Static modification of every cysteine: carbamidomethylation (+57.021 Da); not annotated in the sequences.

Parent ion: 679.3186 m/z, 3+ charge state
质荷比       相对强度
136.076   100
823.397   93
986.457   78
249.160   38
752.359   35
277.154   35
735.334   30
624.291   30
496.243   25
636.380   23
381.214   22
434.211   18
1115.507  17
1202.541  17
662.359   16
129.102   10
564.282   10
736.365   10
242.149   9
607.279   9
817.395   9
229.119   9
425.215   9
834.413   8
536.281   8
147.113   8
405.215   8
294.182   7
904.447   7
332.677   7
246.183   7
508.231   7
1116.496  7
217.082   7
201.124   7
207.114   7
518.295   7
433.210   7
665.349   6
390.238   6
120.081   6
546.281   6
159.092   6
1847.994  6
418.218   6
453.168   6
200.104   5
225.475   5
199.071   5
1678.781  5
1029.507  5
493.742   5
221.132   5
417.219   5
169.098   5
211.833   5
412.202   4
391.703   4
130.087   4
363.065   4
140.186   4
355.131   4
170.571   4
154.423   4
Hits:
- LYLQMNASEYAQQDSFK: confident
Molecular formula: C90H134N22O30S; Theoretical neutral mass: 2034.9357 Da; Mass error: -0.8 ppm; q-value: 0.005; Protein's organism: Trichoplusia ni; Order taken from the database: L1-Y2, M5-A7
Ion assignments: immonium F = 120.081; y1-H2O = 129.102; y1-NH3 = 130.087; immonium Y = 136.076; y1 = 147.113; int. SE-H2O = 199.071; int. AQ = 200.104; int. SE = 217.082; int. LQ = 242.149; a2 = 249.160; b2 = 277.154; y2 = 294.182; y3 = 381.214; b3 = 390.238; int. YLQ = 405.215; y7++ = 412.202; y8++ = 493.742; y4 = 496.243; b4 = 518.295; y5-NH3 = 607.279; y5 = 624.291; y6-NH3 = 735.334; y6 = 752.359; b7-NH3 = 817.395; y7 = 823.397; b7 = 834.413; y8 = 986.457; y9 = 1115.507; y10 = 1202.541

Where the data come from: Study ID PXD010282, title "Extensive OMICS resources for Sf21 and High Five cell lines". Organisms in this study: Spodoptera frugiperda and Trichoplusia ni. Recorded for this sample: strain: High Five; material: cells; extract: tryptic peptides, high pH reversed-phase prefractionated; method: MaxQuant Andromeda peak list, HCD FTMS. The protein sample was treated with trypsin for digestion. Fragment m/z values are singly charged equivalents where a charge could be assigned, and as recorded otherwise.